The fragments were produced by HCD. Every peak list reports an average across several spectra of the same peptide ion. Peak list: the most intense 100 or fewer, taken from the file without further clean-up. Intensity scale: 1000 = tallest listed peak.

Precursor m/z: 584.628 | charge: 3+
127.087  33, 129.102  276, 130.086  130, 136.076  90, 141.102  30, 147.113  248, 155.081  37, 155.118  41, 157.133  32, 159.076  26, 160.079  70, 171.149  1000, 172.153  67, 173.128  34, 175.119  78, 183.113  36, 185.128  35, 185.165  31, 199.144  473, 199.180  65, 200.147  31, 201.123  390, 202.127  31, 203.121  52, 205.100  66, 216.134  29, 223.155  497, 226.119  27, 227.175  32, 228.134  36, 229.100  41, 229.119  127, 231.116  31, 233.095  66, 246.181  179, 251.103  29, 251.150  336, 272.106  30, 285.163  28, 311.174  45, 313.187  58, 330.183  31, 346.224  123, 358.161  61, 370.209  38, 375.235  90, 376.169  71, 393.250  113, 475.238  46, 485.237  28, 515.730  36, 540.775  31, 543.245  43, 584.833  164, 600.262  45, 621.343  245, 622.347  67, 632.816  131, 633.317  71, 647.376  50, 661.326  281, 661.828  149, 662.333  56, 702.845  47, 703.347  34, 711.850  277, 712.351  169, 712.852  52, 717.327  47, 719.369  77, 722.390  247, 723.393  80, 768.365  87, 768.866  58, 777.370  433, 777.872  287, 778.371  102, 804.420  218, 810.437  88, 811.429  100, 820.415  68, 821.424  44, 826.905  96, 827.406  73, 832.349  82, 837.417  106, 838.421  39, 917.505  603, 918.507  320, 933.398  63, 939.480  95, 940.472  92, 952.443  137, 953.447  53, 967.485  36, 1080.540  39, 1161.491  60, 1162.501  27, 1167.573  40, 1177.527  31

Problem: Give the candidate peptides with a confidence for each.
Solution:
1. VVMTGPSKDN(+0.98)TPMFVK: 0.99

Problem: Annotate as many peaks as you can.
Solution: 171.15: a2, 199.14: b2, 777.37: y14^2, 777.87: y14^2+i, 661.33: y12^2, 711.85: y13^2, 129.10: y1-18, 147.11: y1, 722.39: y6, 621.34: y5, 246.18: y2, 712.35: y13^2+i, 661.83: y12^2+i, 952.44: y8, 632.82: y11^2, 130.09: y1-17, 393.25: y3, 837.42: y7, 778.37: y14^2+2i, 826.91: y15^2, 375.24: y3-18, 768.37: y14-18^2, 723.39: y6+i, 827.41: y15^2+i, 376.17: PMF internal, 633.32: y11^2+i, 172.15: a2+i, 622.35: y5+i, 205.10: MT-28 internal, 233.10: MT internal, 313.19: PSK internal, 768.87: y14-18^2+i, 662.33: y12^2+2i, 953.45: y8+i, 203.12: VM-28 internal, 712.85: y13^2+2i, 702.85: y13-18^2, 475.24: PMFV internal, 311.17: y5^2, 543.25: PSKDN(+0.98) internal, 229.10: PM internal, 1167.57: y10, 838.42: y7+i, 1080.54: y9, 370.21: GPSK internal, 155.08: GP internal, 703.35: y13-18^2+i, 127.09: GP-28 internal, 200.15: b2+i, 231.12: VM internal, 330.18: b3, 540.78: y9^2, 216.13: SK internal, 159.08: TG internal